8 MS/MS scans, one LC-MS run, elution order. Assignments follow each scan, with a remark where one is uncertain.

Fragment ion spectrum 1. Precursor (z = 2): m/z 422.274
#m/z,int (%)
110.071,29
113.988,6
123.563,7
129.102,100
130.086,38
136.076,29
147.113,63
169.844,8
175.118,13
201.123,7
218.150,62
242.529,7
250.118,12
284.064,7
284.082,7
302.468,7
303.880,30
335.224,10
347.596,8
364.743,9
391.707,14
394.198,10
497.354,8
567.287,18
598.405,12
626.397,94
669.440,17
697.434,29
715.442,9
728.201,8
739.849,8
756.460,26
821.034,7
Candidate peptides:
1. KRVLEAK 70%
Identified fragments:
y1	147.113
y2	218.150
y6	715.442
b4	497.354
b5	626.397
b6	697.434
y1-H2O	129.102
y1-NH3	130.086
y2-NH3	201.123
a5	598.405
a6	669.440

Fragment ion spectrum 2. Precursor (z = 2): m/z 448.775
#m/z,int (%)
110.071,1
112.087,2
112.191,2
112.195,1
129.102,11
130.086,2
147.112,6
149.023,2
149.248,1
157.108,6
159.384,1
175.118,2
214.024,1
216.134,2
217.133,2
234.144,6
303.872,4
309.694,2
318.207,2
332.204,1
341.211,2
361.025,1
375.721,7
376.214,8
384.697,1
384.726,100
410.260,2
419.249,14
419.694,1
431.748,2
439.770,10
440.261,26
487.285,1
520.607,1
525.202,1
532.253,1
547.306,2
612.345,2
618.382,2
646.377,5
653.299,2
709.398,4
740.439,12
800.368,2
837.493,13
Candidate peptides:
1. RPRPGVSK 70%
Identified fragments:
y1	147.112
y2	234.144
y5	487.285
y7	740.439
b3	410.260
b6++	332.204
b7++	375.721
y1-H2O	129.102
y1-NH3	130.086
y2-H2O	216.134
b5-NH3	547.306
b6-NH3	646.377
precursor-H2O++	439.770
precursor-NH3++	440.261
imm. R-NH3	112.087

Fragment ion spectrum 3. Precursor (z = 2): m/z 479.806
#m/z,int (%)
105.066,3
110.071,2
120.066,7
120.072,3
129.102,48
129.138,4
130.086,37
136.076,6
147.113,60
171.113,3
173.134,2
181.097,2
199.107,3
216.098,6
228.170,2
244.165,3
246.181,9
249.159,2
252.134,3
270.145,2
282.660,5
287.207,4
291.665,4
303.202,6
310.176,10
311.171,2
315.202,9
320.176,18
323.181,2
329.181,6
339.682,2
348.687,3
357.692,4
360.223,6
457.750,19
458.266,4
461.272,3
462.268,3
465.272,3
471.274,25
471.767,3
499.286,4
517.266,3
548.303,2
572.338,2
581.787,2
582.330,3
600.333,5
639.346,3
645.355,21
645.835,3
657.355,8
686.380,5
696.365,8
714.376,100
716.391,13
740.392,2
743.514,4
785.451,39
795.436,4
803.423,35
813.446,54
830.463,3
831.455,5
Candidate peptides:
1. SQLKNIKK 35%
Identified fragments:
y1	147.113
y6	743.514
b2	216.098
b3	329.181
y1-H2O	129.102
y1-NH3	130.086
b3-H2O	311.171

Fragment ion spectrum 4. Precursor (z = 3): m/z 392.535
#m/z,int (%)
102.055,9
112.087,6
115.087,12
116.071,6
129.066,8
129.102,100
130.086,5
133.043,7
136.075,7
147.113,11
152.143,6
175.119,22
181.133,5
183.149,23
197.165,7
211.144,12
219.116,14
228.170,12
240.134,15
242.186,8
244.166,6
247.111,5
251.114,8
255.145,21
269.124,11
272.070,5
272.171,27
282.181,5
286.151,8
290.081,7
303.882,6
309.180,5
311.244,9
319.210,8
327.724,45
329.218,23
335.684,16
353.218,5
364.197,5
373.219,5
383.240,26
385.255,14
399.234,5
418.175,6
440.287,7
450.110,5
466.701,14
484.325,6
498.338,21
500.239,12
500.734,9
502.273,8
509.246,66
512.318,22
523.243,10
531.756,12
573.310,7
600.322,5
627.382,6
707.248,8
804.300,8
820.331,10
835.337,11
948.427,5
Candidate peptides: not identified

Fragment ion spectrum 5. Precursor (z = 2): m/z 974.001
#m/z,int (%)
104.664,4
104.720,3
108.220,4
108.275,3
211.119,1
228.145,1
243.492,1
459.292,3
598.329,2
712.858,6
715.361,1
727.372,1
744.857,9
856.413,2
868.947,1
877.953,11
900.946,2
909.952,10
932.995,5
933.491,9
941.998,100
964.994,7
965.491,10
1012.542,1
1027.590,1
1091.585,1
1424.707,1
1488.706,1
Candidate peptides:
1. ARQLEEELRTM(+15.99)DQALK 90%
Matched intensity: 71%; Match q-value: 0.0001
Identified fragments:
y4	459.292
y9	1091.585
b2	228.145
b5	598.329
b6	727.372
b7	856.413
b12	1488.706
b12++	744.857
b15++	900.946
y9-CH4SO	1027.590
b2-NH3	211.119
b12-CH4SO	1424.707
precursor-CH4SO++	941.998
precursor-H2O++	964.994
precursor-NH3++	965.491

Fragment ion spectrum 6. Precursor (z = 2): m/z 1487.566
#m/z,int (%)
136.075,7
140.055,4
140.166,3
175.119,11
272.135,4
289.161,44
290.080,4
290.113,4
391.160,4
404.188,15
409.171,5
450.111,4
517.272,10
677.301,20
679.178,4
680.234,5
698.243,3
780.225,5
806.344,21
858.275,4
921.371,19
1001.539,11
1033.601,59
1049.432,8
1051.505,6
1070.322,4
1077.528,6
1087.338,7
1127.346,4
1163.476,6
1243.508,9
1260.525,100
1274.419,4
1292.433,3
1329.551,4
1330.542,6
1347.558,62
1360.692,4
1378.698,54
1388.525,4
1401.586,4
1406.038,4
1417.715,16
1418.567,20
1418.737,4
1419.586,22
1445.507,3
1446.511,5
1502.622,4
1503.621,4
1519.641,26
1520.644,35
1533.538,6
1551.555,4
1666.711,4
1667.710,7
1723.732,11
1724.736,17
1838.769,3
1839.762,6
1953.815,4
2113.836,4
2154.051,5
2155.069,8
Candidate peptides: not identified

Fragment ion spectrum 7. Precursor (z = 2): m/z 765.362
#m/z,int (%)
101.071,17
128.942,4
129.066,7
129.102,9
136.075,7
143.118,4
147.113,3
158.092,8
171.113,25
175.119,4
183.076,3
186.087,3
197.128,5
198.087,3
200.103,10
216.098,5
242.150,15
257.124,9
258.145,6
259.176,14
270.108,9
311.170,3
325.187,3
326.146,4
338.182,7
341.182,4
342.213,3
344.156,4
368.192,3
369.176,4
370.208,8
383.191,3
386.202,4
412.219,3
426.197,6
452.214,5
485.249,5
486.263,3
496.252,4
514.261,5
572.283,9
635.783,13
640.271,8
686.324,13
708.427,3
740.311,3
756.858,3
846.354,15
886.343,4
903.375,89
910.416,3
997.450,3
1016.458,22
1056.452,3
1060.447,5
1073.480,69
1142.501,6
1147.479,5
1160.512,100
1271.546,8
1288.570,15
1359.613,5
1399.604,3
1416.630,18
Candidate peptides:
1. IGAQSGLGC(+57.02)NSFRY 99%
Matched intensity: 80%; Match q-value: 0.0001
Identified fragments:
y2	338.182
y3	485.249
y4	572.283
y5	686.324
y6	846.354
y7	903.375
y8	1016.458
y9	1073.480
y10	1160.512
y11	1288.570
y12	1359.613
y13	1416.630
b2	171.113
b3	242.150
b4	370.208
b6	514.261
y7-NH3	886.343
y9-NH3	1056.452
y10-H2O	1142.501
y11-NH3	1271.546
y11-H2O++	635.783
y13-NH3	1399.604
b6-H2O	496.252
a2	143.118
a4	342.213
a6	486.263
GA internal	129.066
QS-H2O internal	198.087
AQ internal	200.103
QS internal	216.098
GAQ internal	257.124
SGL internal	258.145
GAQS internal	344.156
QSGL internal	386.202
imm. Q	101.071
imm. Y	136.075

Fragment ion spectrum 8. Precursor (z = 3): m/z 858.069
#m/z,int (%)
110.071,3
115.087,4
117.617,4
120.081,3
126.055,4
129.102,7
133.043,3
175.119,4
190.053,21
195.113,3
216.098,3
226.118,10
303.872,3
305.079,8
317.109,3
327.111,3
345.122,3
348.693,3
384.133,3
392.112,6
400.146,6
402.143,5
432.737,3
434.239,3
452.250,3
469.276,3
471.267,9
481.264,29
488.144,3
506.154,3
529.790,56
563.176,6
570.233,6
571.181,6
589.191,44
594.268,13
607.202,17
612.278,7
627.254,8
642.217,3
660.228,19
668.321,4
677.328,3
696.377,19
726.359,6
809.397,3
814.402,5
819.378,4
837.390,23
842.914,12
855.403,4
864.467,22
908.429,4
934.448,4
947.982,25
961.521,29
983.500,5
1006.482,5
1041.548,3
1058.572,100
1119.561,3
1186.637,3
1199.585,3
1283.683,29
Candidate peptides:
1. (+42.01)-M(+15.99)DSNTAPLGPSC(+57.02)PQPPPAPQPQAR 99%
Matched intensity: 78%; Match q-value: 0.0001
Identified fragments:
y1	175.119
y4	471.267
y6	696.377
y6++	348.693
y8	864.467
y8++	432.737
y9	961.521
y9++	481.264
y10	1058.572
y10++	529.790
y11	1186.637
y12	1283.683
y15++	814.402
y16++	842.914
y18++	947.982
y19++	983.500
b1	190.053
b2	305.079
b3	392.112
b4	506.154
b5	607.202
y10-NH3	1041.548
b4-H2O	488.144
b5-H2O	589.191
b6-H2O	660.228
PP internal	195.113
NT internal	216.098
PQ internal	226.118
DSN internal	317.109
PSC(+57.02)-H2O internal	327.111
PSC(+57.02) internal	345.122
GPSC(+57.02) internal	402.143
PLGPS internal	452.250
PSC(+57.02)PQ internal	570.233
PLGPSC(+57.02) internal	612.278
imm. C(cam)	133.043

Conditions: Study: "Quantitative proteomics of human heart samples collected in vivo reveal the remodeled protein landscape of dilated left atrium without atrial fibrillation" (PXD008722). The sample comes from Homo sapiens. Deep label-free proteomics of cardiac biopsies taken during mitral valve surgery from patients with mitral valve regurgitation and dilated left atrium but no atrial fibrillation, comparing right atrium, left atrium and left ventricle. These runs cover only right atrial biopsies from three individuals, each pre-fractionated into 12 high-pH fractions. Peptides were generated by digestion with trypsin. Acquired on Q Exactive with HCD.